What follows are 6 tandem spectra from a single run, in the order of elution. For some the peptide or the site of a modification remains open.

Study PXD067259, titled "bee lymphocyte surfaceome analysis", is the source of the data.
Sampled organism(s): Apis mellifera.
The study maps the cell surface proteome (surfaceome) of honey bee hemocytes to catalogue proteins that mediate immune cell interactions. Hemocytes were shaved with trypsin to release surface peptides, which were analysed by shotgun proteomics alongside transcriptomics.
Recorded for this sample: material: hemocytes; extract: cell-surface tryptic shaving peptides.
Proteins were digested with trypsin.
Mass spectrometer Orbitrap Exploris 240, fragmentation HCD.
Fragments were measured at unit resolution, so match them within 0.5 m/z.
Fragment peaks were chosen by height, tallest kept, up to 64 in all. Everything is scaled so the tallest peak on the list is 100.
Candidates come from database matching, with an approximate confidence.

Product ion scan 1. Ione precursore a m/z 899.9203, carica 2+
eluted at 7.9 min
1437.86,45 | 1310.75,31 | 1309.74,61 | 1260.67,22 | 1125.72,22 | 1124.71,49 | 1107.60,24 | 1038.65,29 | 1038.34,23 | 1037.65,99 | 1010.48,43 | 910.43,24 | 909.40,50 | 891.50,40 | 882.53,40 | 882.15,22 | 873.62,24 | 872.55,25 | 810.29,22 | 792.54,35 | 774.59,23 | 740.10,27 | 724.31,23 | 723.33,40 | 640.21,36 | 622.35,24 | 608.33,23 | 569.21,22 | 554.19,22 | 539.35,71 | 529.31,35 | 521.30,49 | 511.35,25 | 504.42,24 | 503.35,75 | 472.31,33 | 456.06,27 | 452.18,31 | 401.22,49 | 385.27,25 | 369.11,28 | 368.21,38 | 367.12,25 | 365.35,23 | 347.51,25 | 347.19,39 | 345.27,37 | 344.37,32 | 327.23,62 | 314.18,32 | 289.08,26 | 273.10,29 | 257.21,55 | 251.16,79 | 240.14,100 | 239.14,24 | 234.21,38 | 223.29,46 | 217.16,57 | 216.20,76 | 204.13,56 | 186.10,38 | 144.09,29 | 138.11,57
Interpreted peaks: no assignments
Hits: unassigned
Precursor neutral mass: 1797.826 Da

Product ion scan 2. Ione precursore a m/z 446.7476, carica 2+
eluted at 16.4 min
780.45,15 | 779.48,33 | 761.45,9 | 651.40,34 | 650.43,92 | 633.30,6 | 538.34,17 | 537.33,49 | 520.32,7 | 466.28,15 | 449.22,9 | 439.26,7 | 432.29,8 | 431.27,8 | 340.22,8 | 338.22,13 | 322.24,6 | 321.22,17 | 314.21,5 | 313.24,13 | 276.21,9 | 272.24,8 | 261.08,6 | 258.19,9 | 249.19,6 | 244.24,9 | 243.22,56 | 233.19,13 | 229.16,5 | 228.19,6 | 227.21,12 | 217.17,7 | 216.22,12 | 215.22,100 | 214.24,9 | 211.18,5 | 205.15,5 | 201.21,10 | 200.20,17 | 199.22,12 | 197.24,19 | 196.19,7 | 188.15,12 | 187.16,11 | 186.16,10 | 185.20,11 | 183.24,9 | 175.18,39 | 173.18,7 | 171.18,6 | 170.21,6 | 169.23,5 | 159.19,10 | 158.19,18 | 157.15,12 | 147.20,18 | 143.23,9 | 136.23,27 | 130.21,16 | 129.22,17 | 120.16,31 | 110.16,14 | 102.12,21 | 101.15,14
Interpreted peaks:
y(1) +R	175.18
y(3) +QY	466.28
y(4) +A	537.33
y(5) +L	650.43
y(6) +E	779.48
b(2) +LE	243.22
y(1)-H2O	157.15
y(1)-NH3	158.19
y(2)-NH3	321.22
y(3)-NH3	449.22
y(4)-NH3	520.32
y(5)-NH3	633.30
y(6)-H2O	761.45
a(2)	215.22
y(2) or b(3)-H2O	338.22
immonium Y	136.23
y(5) 13C	651.40
y(6) 13C	780.45
Hits:
#1 LELAQYR (0.98)
Share of listed intensity explained: 53% | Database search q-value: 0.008 | Precursor neutral mass: 891.481 Da | Residues whose order the peaks leave open: Q5-Y6

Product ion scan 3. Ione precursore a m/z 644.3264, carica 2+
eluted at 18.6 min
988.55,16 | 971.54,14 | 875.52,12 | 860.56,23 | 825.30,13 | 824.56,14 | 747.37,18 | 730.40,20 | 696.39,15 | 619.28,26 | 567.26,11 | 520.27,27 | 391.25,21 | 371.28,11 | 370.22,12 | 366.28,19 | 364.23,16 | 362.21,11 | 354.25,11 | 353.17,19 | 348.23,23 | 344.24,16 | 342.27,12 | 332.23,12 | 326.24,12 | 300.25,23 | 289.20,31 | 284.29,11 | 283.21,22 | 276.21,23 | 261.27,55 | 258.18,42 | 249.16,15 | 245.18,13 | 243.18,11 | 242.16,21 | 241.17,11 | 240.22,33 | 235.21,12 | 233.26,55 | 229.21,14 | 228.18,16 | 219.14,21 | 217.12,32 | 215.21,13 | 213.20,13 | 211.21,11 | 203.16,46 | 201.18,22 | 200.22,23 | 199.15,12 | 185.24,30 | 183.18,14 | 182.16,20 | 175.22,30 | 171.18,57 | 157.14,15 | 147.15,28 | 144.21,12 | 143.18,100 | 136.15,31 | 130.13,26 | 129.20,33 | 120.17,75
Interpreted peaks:
y(1) +K	147.15
y(2) +E	276.21
y(3) +D	391.25
y(4) +E	520.27
y(5) +V	619.28
y(6) +Q	747.37
y(7) +L	860.56
y(8) +Q	988.55
b(2) +GL	171.18
b(3) +E	300.25
y(1)-H2O	129.20
y(2)-H2O	258.18
y(6)-NH3	730.40
y(8)-NH3	971.54
a(2)	143.18
Hits:
#1 GLEQLQVEDEK (0.99)
Share of listed intensity explained: 32% | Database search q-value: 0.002 | Precursor neutral mass: 1286.638 Da | Residues whose order the peaks leave open: G1-L2

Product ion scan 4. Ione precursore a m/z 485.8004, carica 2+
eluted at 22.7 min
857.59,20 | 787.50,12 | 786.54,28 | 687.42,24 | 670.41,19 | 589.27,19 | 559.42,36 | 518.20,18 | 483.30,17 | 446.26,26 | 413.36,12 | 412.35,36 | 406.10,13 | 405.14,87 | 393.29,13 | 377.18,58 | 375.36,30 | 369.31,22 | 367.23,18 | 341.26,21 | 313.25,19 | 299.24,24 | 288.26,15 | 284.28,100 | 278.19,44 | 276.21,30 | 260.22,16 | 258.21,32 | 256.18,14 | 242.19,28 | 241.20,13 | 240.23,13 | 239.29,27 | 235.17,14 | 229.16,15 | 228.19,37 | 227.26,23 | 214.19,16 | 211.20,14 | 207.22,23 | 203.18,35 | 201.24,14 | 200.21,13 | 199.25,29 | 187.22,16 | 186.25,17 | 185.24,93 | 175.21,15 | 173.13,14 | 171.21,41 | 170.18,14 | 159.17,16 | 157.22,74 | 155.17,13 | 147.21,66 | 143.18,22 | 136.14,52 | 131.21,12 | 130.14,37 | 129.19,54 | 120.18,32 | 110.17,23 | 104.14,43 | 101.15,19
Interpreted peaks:
y(1) +K	147.21
y(2) +E	276.21
y(3) +V	375.36
y(4) +A	446.26
y(5) +L	559.42
y(6) +Q	687.42
y(7) +V	786.54
y(8) +A	857.59
b(2) +IA	185.24
b(3) +V	284.28
b(4) +Q	412.35
y(1)-H2O	129.19
y(6)-NH3	670.41
a(2)	157.22
b(4) 13C	413.36
y(7) 13C	787.50
Hits:
#1 IAVQLAVEK (0.99)
Share of listed intensity explained: 37% | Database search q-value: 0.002 | Precursor neutral mass: 969.586 Da | Residues whose order the peaks leave open: none

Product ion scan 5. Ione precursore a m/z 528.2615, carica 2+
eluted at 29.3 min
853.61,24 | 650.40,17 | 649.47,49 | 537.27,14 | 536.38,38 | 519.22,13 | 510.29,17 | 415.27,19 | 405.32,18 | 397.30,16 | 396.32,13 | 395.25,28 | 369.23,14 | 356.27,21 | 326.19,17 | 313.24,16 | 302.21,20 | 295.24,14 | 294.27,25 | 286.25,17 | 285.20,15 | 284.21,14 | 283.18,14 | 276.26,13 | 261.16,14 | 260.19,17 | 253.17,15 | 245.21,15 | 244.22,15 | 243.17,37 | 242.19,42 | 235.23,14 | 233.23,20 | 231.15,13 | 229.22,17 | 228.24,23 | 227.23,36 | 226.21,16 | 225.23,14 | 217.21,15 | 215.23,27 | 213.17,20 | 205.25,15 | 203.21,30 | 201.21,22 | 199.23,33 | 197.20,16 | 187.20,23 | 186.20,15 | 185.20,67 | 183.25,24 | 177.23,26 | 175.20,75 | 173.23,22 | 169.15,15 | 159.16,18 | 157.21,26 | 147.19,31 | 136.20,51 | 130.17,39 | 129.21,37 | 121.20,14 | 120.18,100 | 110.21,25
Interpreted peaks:
y(1) +K	147.19
y(2) +F	294.27
y(4) +NQ	536.38
y(5) +L	649.47
y(7) +GF	853.61
b(2) +DS	203.21
b(3) +G	260.19
y(1)-H2O	129.21
y(1)-NH3	130.17
y(2)-H2O	276.26
y(3)-NH3	405.32
b(2)-H2O	185.20
b(3)-H2O	242.19
a(2)	175.20
immonium F	120.18
y(4) 13C	537.27
y(5) 13C	650.40
Hits:
#1 DSGFLNQFK (0.90)
Share of listed intensity explained: 41% | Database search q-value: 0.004 | Precursor neutral mass: 1054.508 Da | Residues whose order the peaks leave open: D1-S2, N6-Q7

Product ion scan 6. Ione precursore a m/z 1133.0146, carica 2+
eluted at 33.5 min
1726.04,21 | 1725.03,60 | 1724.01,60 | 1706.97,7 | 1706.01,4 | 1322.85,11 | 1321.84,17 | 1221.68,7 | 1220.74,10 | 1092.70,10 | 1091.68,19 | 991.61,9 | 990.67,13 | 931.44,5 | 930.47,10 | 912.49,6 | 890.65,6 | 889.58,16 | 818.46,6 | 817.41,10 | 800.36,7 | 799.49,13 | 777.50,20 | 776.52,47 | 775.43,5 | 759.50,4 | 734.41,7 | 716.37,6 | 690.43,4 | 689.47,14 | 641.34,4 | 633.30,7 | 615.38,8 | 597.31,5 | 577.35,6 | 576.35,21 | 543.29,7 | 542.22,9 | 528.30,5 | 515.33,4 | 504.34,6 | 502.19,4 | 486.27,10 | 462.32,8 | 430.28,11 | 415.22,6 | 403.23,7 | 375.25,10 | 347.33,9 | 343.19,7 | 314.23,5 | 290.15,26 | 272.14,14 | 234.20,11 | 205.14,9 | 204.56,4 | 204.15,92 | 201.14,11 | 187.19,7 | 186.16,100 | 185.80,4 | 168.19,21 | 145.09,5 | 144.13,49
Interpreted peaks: no assignments
Hits: unassigned
Precursor neutral mass: 2264.015 Da